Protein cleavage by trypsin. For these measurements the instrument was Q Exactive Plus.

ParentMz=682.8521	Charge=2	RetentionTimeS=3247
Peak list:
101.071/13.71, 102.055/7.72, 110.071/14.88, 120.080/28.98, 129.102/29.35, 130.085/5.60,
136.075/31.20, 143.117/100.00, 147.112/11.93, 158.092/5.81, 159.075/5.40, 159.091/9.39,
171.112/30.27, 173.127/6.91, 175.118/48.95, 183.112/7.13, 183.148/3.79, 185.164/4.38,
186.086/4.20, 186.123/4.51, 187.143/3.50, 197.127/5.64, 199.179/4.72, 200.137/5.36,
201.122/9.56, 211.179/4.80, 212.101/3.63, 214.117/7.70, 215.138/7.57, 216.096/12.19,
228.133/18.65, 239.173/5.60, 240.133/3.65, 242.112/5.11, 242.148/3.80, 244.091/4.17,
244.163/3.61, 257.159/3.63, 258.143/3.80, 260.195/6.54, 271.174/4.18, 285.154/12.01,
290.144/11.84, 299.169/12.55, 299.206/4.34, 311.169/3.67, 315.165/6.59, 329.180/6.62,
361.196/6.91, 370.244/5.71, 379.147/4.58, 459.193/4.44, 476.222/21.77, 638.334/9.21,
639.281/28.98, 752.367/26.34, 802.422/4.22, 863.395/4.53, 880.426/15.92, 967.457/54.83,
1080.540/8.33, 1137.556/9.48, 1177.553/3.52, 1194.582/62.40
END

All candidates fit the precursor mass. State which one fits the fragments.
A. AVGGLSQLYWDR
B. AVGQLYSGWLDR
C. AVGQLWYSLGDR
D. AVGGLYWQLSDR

A, which is AVGGLSQLYWDR.

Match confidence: high
Fragment ions:
m/z 175.118: y1
m/z 290.144: y2
m/z 476.222: y3
m/z 639.281: y4
m/z 752.367: y5
m/z 880.426: y6
m/z 967.457: y7
m/z 1080.540: y8
m/z 1137.556: y9
m/z 1194.582: y10
m/z 171.112: b2
m/z 228.133: b3
m/z 285.154: b4
m/z 158.092: y1-NH3
m/z 459.193: y3-NH3
m/z 863.395: y6-NH3
m/z 1177.553: y10-NH3
m/z 143.117: a2
m/z 200.137: a3
m/z 257.159: a4
m/z 173.127: internal-LS-CO
m/z 183.112: internal-LS-H2O
m/z 201.122: internal-LS
m/z 214.117: internal-VGG
m/z 216.096: internal-SQ
m/z 240.133: internal-GLS-H2O
m/z 242.148: internal-QL
m/z 258.143: internal-GLS
m/z 311.169: internal-LSQ-H2O
m/z 315.165: internal-GGLS
m/z 329.180: internal-LSQ
m/z 101.071: imm(Q)
m/z 136.075: imm(Y)
m/z 159.091: imm(W)